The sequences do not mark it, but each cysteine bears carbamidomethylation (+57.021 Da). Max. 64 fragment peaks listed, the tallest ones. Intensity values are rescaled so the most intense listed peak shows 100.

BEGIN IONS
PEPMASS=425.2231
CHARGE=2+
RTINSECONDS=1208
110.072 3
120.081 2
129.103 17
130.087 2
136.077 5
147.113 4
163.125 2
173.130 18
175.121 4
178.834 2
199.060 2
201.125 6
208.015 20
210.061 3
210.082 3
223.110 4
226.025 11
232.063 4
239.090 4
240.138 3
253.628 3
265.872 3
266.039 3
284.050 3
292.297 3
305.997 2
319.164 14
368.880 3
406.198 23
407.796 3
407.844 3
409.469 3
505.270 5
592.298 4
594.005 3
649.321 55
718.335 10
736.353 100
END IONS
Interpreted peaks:
y1 +K 147.113
y3 +GD 319.164
y4 +S 406.198
y5 +V 505.270
y6 +S 592.298
y7 +G 649.321
y8 +S 736.353
b2 +IS 201.125
y1-H2O 129.103
y1-NH3 130.087
b3-H2O 240.138
a2 173.130
Ranking:
- ISGSVSGDK [confident, 99%]
Mods: none
Mass error: +9.0 ppm
Bonds covered: 7 of 8
Source protein: Zinc finger protein Pegasus (IKZF5, Q9H5V7)
Protein positions: 29-37
Order taken from the database: G7-D8

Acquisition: The sample material stems from Homo sapiens. For these spectra the fragmentation method was HCD.